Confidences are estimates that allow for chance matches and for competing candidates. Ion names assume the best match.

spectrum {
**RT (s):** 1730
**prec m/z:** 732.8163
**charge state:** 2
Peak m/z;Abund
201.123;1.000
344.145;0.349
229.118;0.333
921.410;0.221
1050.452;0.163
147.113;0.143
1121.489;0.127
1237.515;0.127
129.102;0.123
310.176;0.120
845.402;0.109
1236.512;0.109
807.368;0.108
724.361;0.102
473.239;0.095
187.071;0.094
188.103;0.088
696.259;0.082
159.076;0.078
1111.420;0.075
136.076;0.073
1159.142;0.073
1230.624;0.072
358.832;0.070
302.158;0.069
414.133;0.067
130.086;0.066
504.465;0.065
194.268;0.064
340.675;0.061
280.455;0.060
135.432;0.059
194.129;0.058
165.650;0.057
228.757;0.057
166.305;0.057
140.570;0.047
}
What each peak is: y1 (147.113), y2 (310.176), y3 (473.239), y6 (807.368), y7 (921.410), y8 (1050.452), y9 (1121.489), y10 (1236.512), b2 (229.118), b3 (344.145), y1-H2O (129.102), y1-NH3 (130.086), a2 (201.123), int DA-CO (159.076), int DA (187.071), imm(Y) (136.076), y10 M+1 (1237.515)
Peptide call: DIDAENGNYYYK
Conf.: 99%
Modifications: none | Elemental formula: C65H89N15O24 | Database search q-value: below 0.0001 | Protein match: PKD domain containing protein (Fjoh_4750, A5FAL4) | Protein positions: 1431-1442 | Species: Flavobacterium johnsoniae | Neutral mass: 1463.618 Da

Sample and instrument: Species of origin: Flavobacterium johnsoniae UW101. The proteins underwent trypsin digestion. Recorded on Orbitrap Fusion Lumos.